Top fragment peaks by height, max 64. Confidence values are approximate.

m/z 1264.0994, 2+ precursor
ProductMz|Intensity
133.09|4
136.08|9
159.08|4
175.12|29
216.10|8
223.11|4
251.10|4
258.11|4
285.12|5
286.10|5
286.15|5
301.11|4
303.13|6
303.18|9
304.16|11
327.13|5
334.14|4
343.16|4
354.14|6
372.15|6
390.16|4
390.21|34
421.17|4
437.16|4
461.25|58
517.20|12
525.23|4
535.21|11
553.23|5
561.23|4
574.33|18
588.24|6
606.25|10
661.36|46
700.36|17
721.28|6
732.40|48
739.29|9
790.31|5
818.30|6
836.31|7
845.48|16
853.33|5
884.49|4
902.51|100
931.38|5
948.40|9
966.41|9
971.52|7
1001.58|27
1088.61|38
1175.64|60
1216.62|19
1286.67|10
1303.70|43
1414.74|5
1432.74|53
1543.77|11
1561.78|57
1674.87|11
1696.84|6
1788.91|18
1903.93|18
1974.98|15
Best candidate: TGGSSYADNLEEQSSVGLASIASQR (confidence 99%)
Chemical formula: C103H167N31O43; Error: +0.3 ppm; Intensity explained: 87%; Bonds covered: 23 of 24; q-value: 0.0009; Residues whose order the peaks leave open: T1-G2
Peak identities: 136.08 = Imm-Y; 159.08 = b2; 175.12 = y1; 216.10 = b3; 223.11 = internal-SY-CO; 251.10 = internal-SY; 258.11 = internal-EQ; 285.12 = b4-H2O; 286.15 = y2-NH3; 301.11 = internal-ADN; 303.13 = b4; 303.18 = y2; 372.15 = b5-H2O; 390.16 = b5; 390.21 = y3; 437.16 = internal-SYAD; 461.25 = y4; 525.23 = a6; 535.21 = b6-H2O; 553.23 = b6; 574.33 = y5; 606.25 = b7-H2O; 661.36 = y6; 721.28 = b8-H2O; 732.40 = y7; 739.29 = b8; 836.31 = b9-NH3; 845.48 = y8; 853.33 = b9; 884.49 = y9-H2O; 902.51 = y9; 948.40 = b10-H2O; 966.41 = b10; 1001.58 = y10; 1088.61 = y11; 1175.64 = y12; 1286.67 = y13-NH3; 1303.70 = y13; 1414.74 = y14-H2O; 1432.74 = y14; 1543.77 = y15-H2O; 1561.78 = y15; 1674.87 = y16; 1788.91 = y17; 1903.93 = y18; 1974.98 = y19

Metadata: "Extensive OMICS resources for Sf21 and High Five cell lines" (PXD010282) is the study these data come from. Species in the dataset: Spodoptera frugiperda and Trichoplusia ni. Sample conditions: strain: Sf21; material: cells; extract: tryptic peptides, high pH reversed-phase prefractionated; method: MaxQuant Andromeda peak list, HCD FTMS. Digested with trypsin. Fragment m/z values are singly charged equivalents where a charge could be assigned, and as recorded otherwise.